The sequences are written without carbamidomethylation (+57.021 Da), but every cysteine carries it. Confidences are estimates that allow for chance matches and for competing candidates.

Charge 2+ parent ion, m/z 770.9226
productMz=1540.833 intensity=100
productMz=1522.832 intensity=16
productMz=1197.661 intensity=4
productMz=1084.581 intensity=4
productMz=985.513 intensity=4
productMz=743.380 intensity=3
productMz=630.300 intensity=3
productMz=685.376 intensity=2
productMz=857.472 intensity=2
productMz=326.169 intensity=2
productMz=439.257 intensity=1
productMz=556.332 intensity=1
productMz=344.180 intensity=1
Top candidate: EK(hib)LVELLCHSVK - 80%
Fragment matches: 326.169 is b2-H2O+; 344.180 is b2+; 439.257 is b3-H2O+; 556.332 is b4+; 630.300 is y5+; 685.376 is b5+; 743.380 is y6+; 985.513 is y8+; 1084.581 is y9+; 1197.661 is y10+; 1540.833 is prec+

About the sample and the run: Taxonomy: Mus musculus. Peptides were produced with trypsin as the protease. For these measurements the instrument was timsTOF Pro. Processing: isotope clusters collapsed and converted to charge 1; other peaks left as measured.